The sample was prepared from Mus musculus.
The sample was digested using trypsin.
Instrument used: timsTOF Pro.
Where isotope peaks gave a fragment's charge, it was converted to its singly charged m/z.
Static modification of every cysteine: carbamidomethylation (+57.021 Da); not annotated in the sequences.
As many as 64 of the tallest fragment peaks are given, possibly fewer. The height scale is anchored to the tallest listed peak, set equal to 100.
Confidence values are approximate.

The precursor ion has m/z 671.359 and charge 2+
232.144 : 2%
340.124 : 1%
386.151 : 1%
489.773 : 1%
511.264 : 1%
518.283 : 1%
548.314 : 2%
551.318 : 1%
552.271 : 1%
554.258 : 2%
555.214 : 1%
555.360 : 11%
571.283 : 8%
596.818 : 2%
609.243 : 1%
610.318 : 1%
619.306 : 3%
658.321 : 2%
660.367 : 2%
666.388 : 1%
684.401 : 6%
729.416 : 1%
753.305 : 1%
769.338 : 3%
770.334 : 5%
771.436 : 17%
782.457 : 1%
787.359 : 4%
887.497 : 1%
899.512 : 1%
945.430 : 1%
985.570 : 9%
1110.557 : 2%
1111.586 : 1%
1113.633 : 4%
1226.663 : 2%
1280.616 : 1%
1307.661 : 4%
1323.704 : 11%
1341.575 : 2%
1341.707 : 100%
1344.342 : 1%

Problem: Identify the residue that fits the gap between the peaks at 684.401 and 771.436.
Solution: Gap of 87.035 observed, consistent with residue mass 87.032 for serine (S).

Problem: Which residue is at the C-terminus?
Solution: R, that is, arginine.

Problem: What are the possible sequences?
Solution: NNQK(hib)SEPLIGR
Confidence: probable, 90%

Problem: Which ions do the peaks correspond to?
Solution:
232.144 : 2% y2
340.124 : 1% b3-NH3
386.151 : 1% ?
489.773 : 1% ?
511.264 : 1% ?
518.283 : 1% ?
548.314 : 2% y9-H2O²⁺
551.318 : 1% ?
552.271 : 1% ?
554.258 : 2% b4-NH3
555.214 : 1% ?
555.360 : 11% y5
571.283 : 8% b4
596.818 : 2% ?
609.243 : 1% ?
610.318 : 1% ?
619.306 : 3% ?
658.321 : 2% b5
660.367 : 2% ?
666.388 : 1% y6-H2O
684.401 : 6% y6
729.416 : 1% ?
753.305 : 1% ?
769.338 : 3% b6-H2O
770.334 : 5% b6-NH3
771.436 : 17% y7
782.457 : 1% ?
787.359 : 4% b6
887.497 : 1% ?
899.512 : 1% ?
945.430 : 1% ?
985.570 : 9% y8
1110.557 : 2% b9
1111.586 : 1% ?
1113.633 : 4% y9
1226.663 : 2% ?
1280.616 : 1% ?
1307.661 : 4% ?
1323.704 : 11% ?
1341.575 : 2% ?
1341.707 : 100% p
1344.342 : 1% ?